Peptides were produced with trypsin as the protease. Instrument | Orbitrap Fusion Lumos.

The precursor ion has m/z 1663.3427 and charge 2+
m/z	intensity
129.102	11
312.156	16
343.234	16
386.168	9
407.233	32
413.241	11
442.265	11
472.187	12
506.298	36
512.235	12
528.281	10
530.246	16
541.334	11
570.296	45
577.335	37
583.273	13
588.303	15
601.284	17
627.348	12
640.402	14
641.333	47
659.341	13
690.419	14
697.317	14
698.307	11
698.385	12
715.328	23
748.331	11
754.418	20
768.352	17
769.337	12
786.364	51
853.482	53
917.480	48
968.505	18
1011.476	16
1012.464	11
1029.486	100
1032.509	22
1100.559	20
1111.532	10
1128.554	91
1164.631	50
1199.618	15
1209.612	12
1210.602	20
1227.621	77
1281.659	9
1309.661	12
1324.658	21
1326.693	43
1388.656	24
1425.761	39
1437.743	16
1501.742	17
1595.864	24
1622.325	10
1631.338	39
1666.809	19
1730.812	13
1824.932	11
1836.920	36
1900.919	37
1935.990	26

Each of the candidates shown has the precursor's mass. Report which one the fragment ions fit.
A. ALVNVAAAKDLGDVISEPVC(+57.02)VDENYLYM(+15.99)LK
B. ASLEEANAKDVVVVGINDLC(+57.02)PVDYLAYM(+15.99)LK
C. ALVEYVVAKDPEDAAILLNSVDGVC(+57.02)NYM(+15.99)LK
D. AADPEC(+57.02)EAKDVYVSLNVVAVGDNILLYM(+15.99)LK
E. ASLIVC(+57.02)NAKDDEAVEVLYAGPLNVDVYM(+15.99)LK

Answer: B
Matched b and y ions by option: 2 for A, 21 for B, 3 for C, 2 for D and 2 for E.

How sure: confident, 99%
Identified fragments: b_10 = 1029.486, b_11 = 1128.554, b_12 = 1227.621, y_7-CH4SO = 853.482, b_8 = 786.364, y_10-CH4SO = 1164.631, y_7 = 917.480, y_5 = 641.333, y_4 = 570.296, b_13 = 1326.693, precursor-CH4SO^2 = 1631.338, b_14 = 1425.761, y_5-CH4SO = 577.335, y_16 = 1900.919, y_4-CH4SO = 506.298, y_16-CH4SO = 1836.920, y_3 = 407.233, y_17-CH4SO = 1935.990, b_16 = 1595.864, y_11 = 1388.656, b_7 = 715.328, y_8 = 1032.509, y_11-CH4SO = 1324.658, b_12-NH3 = 1210.602, y_6 = 754.418, a_11 = 1100.559, y_14-CH4SO = 1666.809, y_8-CH4SO = 968.505, y_12 = 1501.742, b_6 = 601.284, b_8-H2O = 768.352, y_12-CH4SO = 1437.743, b_10-H2O = 1011.476, b_5 = 530.246, y_3-CH4SO = 343.234, int. PVD = 312.156, int. PVDYL = 588.303, y_6-CH4SO = 690.419, b_7-H2O = 697.317, int. PVDYLA = 659.341, y_14 = 1730.812, b_6-H2O = 583.273, b_13-NH3 = 1309.661, b_8-NH3 = 769.337, int. C(+57.02)PVD = 472.187, b_12-H2O = 1209.612, b_5-H2O = 512.235, b_7-NH3 = 698.307, int. KDVV = 442.265, int. DVVV = 413.241, b_10-NH3 = 1012.464, b_18 = 1824.932, y_1-H2O = 129.102, b_11-NH3 = 1111.532, int. EANA = 386.168